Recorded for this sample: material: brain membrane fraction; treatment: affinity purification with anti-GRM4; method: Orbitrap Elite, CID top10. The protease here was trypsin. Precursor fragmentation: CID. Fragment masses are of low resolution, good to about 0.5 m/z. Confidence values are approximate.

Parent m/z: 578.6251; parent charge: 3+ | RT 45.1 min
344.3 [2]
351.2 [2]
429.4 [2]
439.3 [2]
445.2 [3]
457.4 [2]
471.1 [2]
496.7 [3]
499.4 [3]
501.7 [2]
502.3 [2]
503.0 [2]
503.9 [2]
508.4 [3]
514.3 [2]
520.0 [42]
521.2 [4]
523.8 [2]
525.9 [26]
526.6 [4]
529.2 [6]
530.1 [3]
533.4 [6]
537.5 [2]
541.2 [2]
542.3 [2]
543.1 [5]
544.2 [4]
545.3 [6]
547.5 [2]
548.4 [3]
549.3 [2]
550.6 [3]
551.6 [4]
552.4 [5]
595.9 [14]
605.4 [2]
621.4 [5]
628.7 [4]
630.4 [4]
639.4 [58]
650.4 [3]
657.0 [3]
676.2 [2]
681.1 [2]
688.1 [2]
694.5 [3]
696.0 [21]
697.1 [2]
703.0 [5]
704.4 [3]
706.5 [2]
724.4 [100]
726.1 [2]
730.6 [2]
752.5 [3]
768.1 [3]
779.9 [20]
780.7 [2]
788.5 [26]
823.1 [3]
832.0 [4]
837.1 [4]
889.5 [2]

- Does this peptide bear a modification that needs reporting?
  None to report.

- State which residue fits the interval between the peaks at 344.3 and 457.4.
  The residue matching the gap of 113.1 is leucine or isoleucine (L/I), residue mass 113.1.

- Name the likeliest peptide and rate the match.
  * ASQGISTSIHWYQQK (prob. 99%)

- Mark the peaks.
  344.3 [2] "b4+"
351.2 [2] "?"
429.4 [2] "?"
439.3 [2] "?"
445.2 [3] "?"
457.4 [2] "b5+"
471.1 [2] "?"
496.7 [3] "?"
499.4 [3] "?"
501.7 [2] "?"
502.3 [2] "?"
503.0 [2] "?"
503.9 [2] "?"
508.4 [3] "?"
514.3 [2] "?"
520.0 [42] "?"
521.2 [4] "?"
523.8 [2] "?"
525.9 [26] "y13+++"
526.6 [4] "?"
529.2 [6] "?"
530.1 [3] "?"
533.4 [6] "?"
537.5 [2] "?"
541.2 [2] "?"
542.3 [2] "?"
543.1 [5] "?"
544.2 [4] "?"
545.3 [6] "?"
547.5 [2] "?"
548.4 [3] "?"
549.3 [2] "?"
550.6 [3] "?"
551.6 [4] "?"
552.4 [5] "?"
595.9 [14] "y9++"
605.4 [2] "?"
621.4 [5] "?"
628.7 [4] "?"
630.4 [4] "?"
639.4 [58] "y10++"
650.4 [3] "?"
657.0 [3] "?"
676.2 [2] "?"
681.1 [2] "?"
688.1 [2] "?"
694.5 [3] "?"
696.0 [21] "y11++"
697.1 [2] "?"
703.0 [5] "?"
704.4 [3] "?"
706.5 [2] "?"
724.4 [100] "y12++"
726.1 [2] "?"
730.6 [2] "?"
752.5 [3] "y5+"
768.1 [3] "?"
779.9 [20] "y13-NH3++ or y13-H2O++"
780.7 [2] "?"
788.5 [26] "y13++"
823.1 [3] "?"
832.0 [4] "?"
837.1 [4] "?"
889.5 [2] "y6+"

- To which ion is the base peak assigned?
  The peak at m/z 724.4 is assigned to y12++, which represents the last 12 residues (GISTSIHWYQQK), charge 2+.